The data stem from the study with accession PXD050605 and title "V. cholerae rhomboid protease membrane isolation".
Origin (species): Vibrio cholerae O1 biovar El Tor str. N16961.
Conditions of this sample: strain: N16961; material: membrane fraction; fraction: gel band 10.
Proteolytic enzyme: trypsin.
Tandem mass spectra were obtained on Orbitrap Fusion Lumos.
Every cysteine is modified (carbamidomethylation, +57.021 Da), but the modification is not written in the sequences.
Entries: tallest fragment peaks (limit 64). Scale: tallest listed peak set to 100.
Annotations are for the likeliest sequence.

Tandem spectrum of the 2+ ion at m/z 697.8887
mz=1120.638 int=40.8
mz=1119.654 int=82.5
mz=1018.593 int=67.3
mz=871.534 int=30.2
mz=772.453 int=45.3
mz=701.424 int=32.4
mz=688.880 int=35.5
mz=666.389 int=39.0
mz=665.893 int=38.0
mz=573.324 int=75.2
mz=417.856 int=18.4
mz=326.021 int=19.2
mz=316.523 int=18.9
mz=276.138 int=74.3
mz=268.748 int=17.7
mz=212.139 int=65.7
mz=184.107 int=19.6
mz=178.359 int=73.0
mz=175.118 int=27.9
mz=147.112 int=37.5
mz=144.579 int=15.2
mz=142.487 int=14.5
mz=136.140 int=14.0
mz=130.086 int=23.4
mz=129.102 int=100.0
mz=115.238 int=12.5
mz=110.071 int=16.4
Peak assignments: {"147.11": "y1", "573.32": "y5", "701.42": "y6", "772.45": "y7", "871.53": "y8", "1018.59": "y9", "1119.65": "y10", "276.14": "b2", "129.10": "y1-H2O", "130.09": "y1-NH3", "212.14": "b2-CH4SO", "665.89": "p-CH4SO^2", "688.88": "p-H2O^2", "666.39": "p-CH4SO^2 isotope"}
Match: M[Oxidation]KTFVAKPETVK - 0.99
PTMs: oxidation on M1
Chemical formula: C63H107N15O18S
Monoisotopic mass: 1393.7639 Da
Error: -0.8 ppm
Protein match: Large ribosomal subunit protein uL13 (rplM, Q9KUF1)
Organism: Vibrio cholerae
Precursor neutral mass: 1393.763 Da
Stretches of unproven order: M1-K2, P8-V11